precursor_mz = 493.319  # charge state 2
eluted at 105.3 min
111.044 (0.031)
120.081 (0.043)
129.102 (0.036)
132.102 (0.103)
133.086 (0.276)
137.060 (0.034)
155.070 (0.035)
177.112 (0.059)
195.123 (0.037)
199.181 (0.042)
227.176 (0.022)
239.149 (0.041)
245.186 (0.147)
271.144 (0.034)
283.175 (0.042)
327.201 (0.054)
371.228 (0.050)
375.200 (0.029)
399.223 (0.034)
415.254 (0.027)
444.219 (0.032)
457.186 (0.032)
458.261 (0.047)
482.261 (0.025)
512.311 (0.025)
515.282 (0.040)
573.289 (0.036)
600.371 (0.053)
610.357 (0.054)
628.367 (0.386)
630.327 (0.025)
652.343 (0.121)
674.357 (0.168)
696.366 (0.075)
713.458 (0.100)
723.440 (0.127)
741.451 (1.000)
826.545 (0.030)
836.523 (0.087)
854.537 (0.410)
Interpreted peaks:
  132.102 y1 +L
  245.186 y2 +L
  458.261 b4
  515.282 b5 +G
  628.367 b6 +I
  741.451 b7 +L
  371.228 b7(2+)
  854.537 b8 +L
  227.176 y2-H2O
  610.357 b6-H2O
  723.440 b7-H2O
  836.523 b8-H2O
  600.371 a6
  713.458 a7
  826.545 a8
  399.223 int. IDGI
Peptide candidates:
  KTIDGILLL | highly likely, 95%
Monoisotopic mass: 984.6219 Da | Share of listed intensity explained: 67% | Backbone bonds with an ion: 5 of 8 | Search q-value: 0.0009 | Neutral mass: 984.623 Da | Order not fixed by the main ion series: K1-D4

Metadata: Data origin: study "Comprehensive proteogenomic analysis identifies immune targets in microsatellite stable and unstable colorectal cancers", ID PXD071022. Material from Homo sapiens was analysed. Conditions of this sample: material: primary tumor tissue (colon); clinical group: mucinous adenocarcinoma; extract: HLA class I peptides (W6/32 immunoprecipitation). Enzyme field: none; sample not digested. Measured on Orbitrap Ascend.